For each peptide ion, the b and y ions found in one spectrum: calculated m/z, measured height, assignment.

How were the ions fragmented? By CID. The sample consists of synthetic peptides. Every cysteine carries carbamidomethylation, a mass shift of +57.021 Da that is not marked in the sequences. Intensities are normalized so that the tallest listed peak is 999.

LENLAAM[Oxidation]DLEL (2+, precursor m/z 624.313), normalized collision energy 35
(243.134,317) = b2;
(261.145,190) = y2;
(357.177,138) = b3;
(374.229,50) = y3;
(470.261,435) = b4;
(489.255,398) = y4;
(541.298,938) = b5;
(612.335,721) = b6;
(636.291,569) = y5;
(707.328,820) = y6;
(759.371,479) = b7;
(778.365,384) = y7;
(874.398,227) = b8;
(891.449,89) = y8;
(987.482,655) = b9;
(1005.492,25) = y9;
(1116.524,999) = b10;
(1134.535,13) = y10

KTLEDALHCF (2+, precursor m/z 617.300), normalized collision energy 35
(230.150,5) = b2;
(294.155,75) = b5++;
(324.152,37) = y5++;
(326.117,83) = y2;
(343.234,13) = b3;
(446.187,30) = y7++;
(454.745,41) = b8++;
(463.176,119) = y3;
(472.277,31) = b4;
(534.761,999) = b9++;
(553.253,24) = y9++;
(576.260,47) = y4;
(587.304,99) = b5;
(647.297,54) = y5;
(658.341,20) = b6;
(762.324,64) = y6;
(771.425,74) = b7;
(891.367,26) = y7;
(908.484,133) = b8;
(1004.451,53) = y8;
(1068.514,46) = b9;
(1105.498,74) = y9

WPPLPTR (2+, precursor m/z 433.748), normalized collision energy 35
(175.119,4) = y1;
(243.655,1) = y4++;
(276.167,4) = y2;
(284.139,358) = b2;
(292.182,126) = y5++;
(340.708,268) = y6++;
(373.219,64) = y3;
(381.192,4) = b3;
(486.303,13) = y4;
(494.276,19) = b4;
(583.356,999) = y5;
(591.329,2) = b5;
(680.409,41) = y6;
(692.377,3) = b6

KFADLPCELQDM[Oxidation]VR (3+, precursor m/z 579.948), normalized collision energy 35
(174.108,1) = b3++;
(175.119,52) = y1;
(211.115,3) = y3++;
(268.628,16) = y4++;
(274.187,88) = y2;
(276.171,17) = b2;
(288.163,20) = b5++;
(332.658,106) = y5++;
(336.689,30) = b6++;
(347.208,39) = b3;
(389.200,152) = y6++;
(416.705,148) = b7++;
(421.223,111) = y3;
(453.721,38) = y7++;
(462.235,95) = b4;
(481.226,228) = b8++;
(533.736,35) = y8++;
(536.250,748) = y4;
(537.768,712) = b9++;
(575.319,14) = b5;
(582.263,3) = y9++;
(601.797,434) = b10++;
(638.805,104) = y10++;
(659.311,129) = b11++;
(664.308,999) = y5;
(672.372,47) = b6;
(696.318,45) = y11++;
(731.837,23) = y12++;
(732.828,201) = b12++;
(777.392,258) = y6;
(782.363,388) = b13++;
(805.371,100) = y13++;
(832.402,93) = b7;
(906.435,117) = y7;
(961.445,246) = b8;
(1066.466,31) = y8;
(1074.529,95) = b9;
(1163.518,4) = y9;
(1202.587,4) = b10;
(1276.602,1) = y10

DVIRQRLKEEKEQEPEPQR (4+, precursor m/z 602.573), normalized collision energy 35
(175.119,17) = y1;
(200.619,9) = y3++;
(215.103,6) = b2;
(265.140,2) = y4++;
(294.515,1) = b7+++;
(303.178,10) = y2;
(313.666,155) = y5++;
(328.187,3) = b3;
(337.214,4) = b8+++;
(378.188,2) = y6++;
(380.228,2) = b9+++;
(380.860,3) = y9+++;
(384.727,48) = b6++;
(400.230,445) = y3;
(423.242,2) = b10+++;
(441.269,14) = b7++;
(442.217,12) = y7++;
(465.940,57) = b11+++;
(484.288,15) = b4;
(505.317,66) = b8++;
(506.738,13) = y8++;
(509.586,97) = y12+++;
(529.273,64) = y4;
(547.281,31) = y13+++;
(569.838,149) = b9++;
(570.786,36) = y9++;
(594.655,56) = b14+++;
(599.315,1) = y14+++;
(612.346,17) = b5;
(626.326,999) = y5;
(634.359,91) = b10++;
(635.307,76) = y10++;
(642.001,18) = y15+++;
(694.035,15) = y16+++;
(698.407,282) = b11++;
(699.828,78) = y11++;
(702.371,28) = b17+++;
(731.729,45) = y17+++;
(755.368,158) = y6;
(762.928,220) = b12++;
(763.876,75) = y12++;
(768.448,20) = b6;
(820.418,29) = y13++;
(826.958,108) = b13++;
(881.532,3) = b7;
(883.427,84) = y7;
(891.479,493) = b14++;
(898.469,3) = y14++;
(940.005,4) = b15++;
(962.498,1) = y15++;
(1004.527,42) = b16++;
(1009.627,2) = b8;
(1012.469,10) = y8;
(1040.548,1) = y16++;
(1097.090,1) = y17++;
(1138.669,1) = b9;
(1140.564,1) = y9;
(1267.712,1) = b10;
(1269.607,1) = y10;
(1398.650,1) = y11

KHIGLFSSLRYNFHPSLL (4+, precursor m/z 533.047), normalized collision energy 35
(190.126,2) = b3++;
(218.637,8) = b4++;
(232.811,10) = b6+++;
(245.186,41) = y2;
(261.822,7) = b7+++;
(266.161,29) = b2;
(275.179,50) = b5++;
(283.668,3) = y5++;
(290.833,2) = b8+++;
(328.527,4) = b9+++;
(332.218,7) = y3;
(348.713,227) = b6++;
(357.203,8) = y6++;
(379.245,49) = b3;
(380.561,19) = b10+++;
(392.229,56) = b7++;
(414.224,11) = y7++;
(420.568,19) = y10+++;
(429.271,163) = y4;
(434.915,3) = b11+++;
(435.745,21) = b8++;
(436.267,52) = b4;
(449.579,16) = y11+++;
(478.589,54) = y12+++;
(492.287,16) = b9++;
(495.756,509) = y8++;
(521.953,111) = b13+++;
(549.351,135) = b5;
(565.307,17) = y14+++;
(566.330,17) = y5;
(567.639,289) = b14+++;
(573.806,15) = y9++;
(584.314,24) = y15+++;
(622.009,44) = y16+++;
(629.000,445) = b16+++;
(630.348,186) = y10++;
(651.870,205) = b11++;
(673.864,396) = y11++;
(696.419,53) = b6;
(708.891,77) = b12++;
(713.398,22) = y6;
(717.380,999) = y12++;
(782.425,168) = b13++;
(783.451,44) = b7;
(790.915,271) = y13++;
(827.441,7) = y7;
(847.457,27) = y14++;
(850.955,73) = b14++;
(870.483,13) = b8;
(875.967,41) = y15++;
(899.481,16) = b15++;
(932.509,6) = y16++;
(942.997,1) = b16++;
(983.567,1) = b9;
(990.504,1) = y8;
(1563.843,1) = b13

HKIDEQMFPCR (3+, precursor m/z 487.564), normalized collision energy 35
(168.078,9) = y2++;
(175.119,51) = y1;
(216.605,98) = y3++;
(247.640,51) = b4++;
(266.161,18) = b2;
(290.139,78) = y4++;
(312.161,53) = b5++;
(335.150,28) = y2;
(355.659,39) = y5++;
(376.190,76) = b6++;
(379.245,36) = b3;
(419.689,42) = y6++;
(432.202,999) = y3;
(441.711,191) = b7++;
(494.272,107) = b4;
(515.245,301) = b8++;
(563.771,9) = b9++;
(579.271,482) = y4;
(623.315,72) = b5;
(662.313,20) = y10++;
(710.311,226) = y5;
(751.373,54) = b6;
(838.370,11) = y6;
(882.414,50) = b7;
(967.412,5) = y7;
(1029.482,30) = b8

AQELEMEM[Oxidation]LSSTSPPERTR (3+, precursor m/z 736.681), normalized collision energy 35
(216.638,8) = y3++;
(276.167,17) = y2;
(281.159,5) = y4++;
(329.146,223) = b3;
(378.212,189) = y6++;
(421.728,60) = y7++;
(432.268,17) = y3;
(442.230,154) = b4;
(472.251,57) = y8++;
(515.767,155) = y9++;
(559.283,225) = y10++;
(561.310,31) = y4;
(571.272,173) = b5;
(615.826,138) = y11++;
(658.363,57) = y5;
(702.313,82) = b6;
(753.865,458) = y13++;
(755.416,97) = y6;
(819.385,999) = y14++;
(831.355,55) = b7;
(842.448,17) = y7;
(943.496,25) = y8;
(966.938,206) = b17++;
(978.391,20) = b8;
(1068.999,5) = y18++;
(1091.475,46) = b9;
(1117.560,4) = y10;
(1178.507,56) = b10;
(1230.644,6) = y11;
(1366.587,11) = b12;
(1453.619,9) = b13;
(1550.671,4) = b14;
(1776.767,1) = b16

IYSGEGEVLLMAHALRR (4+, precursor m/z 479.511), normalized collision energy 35
(148.773,1) = y3+++;
(166.114,3) = y2++;
(175.119,38) = y1;
(218.138,4) = y5+++;
(241.817,7) = y6+++;
(258.174,7) = y4++;
(277.155,582) = b2;
(285.497,17) = y7+++;
(323.192,156) = y8+++;
(326.704,39) = y5++;
(331.220,15) = y2;
(360.887,276) = y9+++;
(362.222,198) = y6++;
(364.187,52) = b3;
(393.910,315) = y10+++;
(421.208,23) = b4;
(427.743,657) = y7++;
(436.924,31) = y11+++;
(444.304,31) = y3;
(455.931,120) = y12+++;
(484.285,248) = y8++;
(515.341,42) = y4;
(517.952,229) = y14+++;
(540.827,929) = y9++;
(546.963,56) = y15+++;
(550.251,49) = b5;
(590.361,657) = y10++;
(601.317,999) = y16+++;
(607.272,21) = b6;
(652.400,126) = y5;
(654.882,136) = y11++;
(683.393,730) = y12++;
(723.437,5) = y6;
(736.315,171) = b7;
(736.366,171) = b14++;
(747.914,319) = y13++;
(776.425,313) = y14++;
(819.941,48) = y15++;
(835.383,175) = b8;
(854.478,1) = y7;
(901.473,2) = y16++;
(948.467,54) = b9;
(1061.551,10) = b10;
(1471.725,1) = b14

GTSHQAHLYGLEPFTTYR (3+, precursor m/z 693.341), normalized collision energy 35
(220.119,1) = y3++;
(246.108,2) = b3;
(338.182,21) = y2;
(344.177,7) = y5++;
(360.165,55) = b7++;
(392.703,221) = y6++;
(416.707,157) = b8++;
(439.230,37) = y3;
(457.224,19) = y7++;
(498.238,240) = b9++;
(511.226,16) = b5;
(526.749,117) = b10++;
(540.278,83) = y4;
(542.277,6) = y9++;
(582.263,21) = b6;
(583.291,428) = b11++;
(623.809,26) = y10++;
(647.812,766) = b12++;
(680.351,24) = y11++;
(687.346,63) = y5;
(719.322,79) = b7;
(748.880,18) = y12++;
(769.873,29) = b14++;
(784.399,999) = y6;
(820.397,25) = b15++;
(832.406,49) = b8;
(848.428,44) = y14++;
(870.921,2) = b16++;
(913.441,199) = y7;
(916.958,15) = y15++;
(952.452,7) = b17++;
(960.474,40) = y16++;
(995.469,30) = b9;
(1010.997,3) = y17++;
(1026.526,46) = y8;
(1052.491,20) = b10;
(1083.547,170) = y9;
(1165.575,31) = b11;
(1246.610,78) = y10;
(1294.617,85) = b12;
(1359.694,11) = y11;
(1496.753,1) = y12

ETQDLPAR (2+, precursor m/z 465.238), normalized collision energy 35
(175.119,20) = y1;
(228.650,1) = y4++;
(231.098,13) = b2;
(246.156,22) = y2;
(343.209,999) = y3;
(350.193,70) = y6++;
(359.156,6) = b3;
(400.717,9) = y7++;
(456.293,574) = y4;
(474.183,5) = b4;
(571.320,146) = y5;
(587.267,38) = b5;
(684.320,1) = b6;
(699.378,51) = y6;
(755.357,2) = b7;
(800.426,1) = y7